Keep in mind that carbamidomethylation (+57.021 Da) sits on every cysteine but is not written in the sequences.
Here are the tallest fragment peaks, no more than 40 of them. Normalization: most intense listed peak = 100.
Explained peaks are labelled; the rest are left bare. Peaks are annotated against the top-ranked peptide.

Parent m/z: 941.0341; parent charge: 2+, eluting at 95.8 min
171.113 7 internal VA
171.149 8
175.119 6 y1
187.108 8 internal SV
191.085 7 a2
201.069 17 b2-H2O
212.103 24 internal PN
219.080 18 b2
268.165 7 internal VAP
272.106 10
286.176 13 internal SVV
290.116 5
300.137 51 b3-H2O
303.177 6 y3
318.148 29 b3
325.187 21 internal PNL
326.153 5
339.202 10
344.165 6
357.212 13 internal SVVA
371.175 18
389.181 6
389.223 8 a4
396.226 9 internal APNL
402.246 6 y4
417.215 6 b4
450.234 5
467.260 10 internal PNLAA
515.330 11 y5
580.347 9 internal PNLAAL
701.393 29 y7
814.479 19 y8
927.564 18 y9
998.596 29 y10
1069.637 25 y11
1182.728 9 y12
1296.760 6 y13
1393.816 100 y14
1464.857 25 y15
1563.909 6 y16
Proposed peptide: MSVVAPNLAALIGEIVGAR (prob. 0.99)
Molecular formula: C83H145N23O24S | Mass error: -0.9 ppm | Matched intensity: 88% | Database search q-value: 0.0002 | Precursor neutral mass: 1880.054 Da

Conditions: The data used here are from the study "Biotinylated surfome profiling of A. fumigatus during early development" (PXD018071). The sample is from Aspergillus fumigatus CEA10. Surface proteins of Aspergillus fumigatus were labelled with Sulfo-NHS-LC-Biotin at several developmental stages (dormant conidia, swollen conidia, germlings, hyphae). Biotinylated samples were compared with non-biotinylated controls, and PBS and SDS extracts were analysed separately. Sample details: strain: CEA10; extract: SDS buffer extract. Peptides were generated by digestion with trypsin. Data acquired on Q Exactive HF.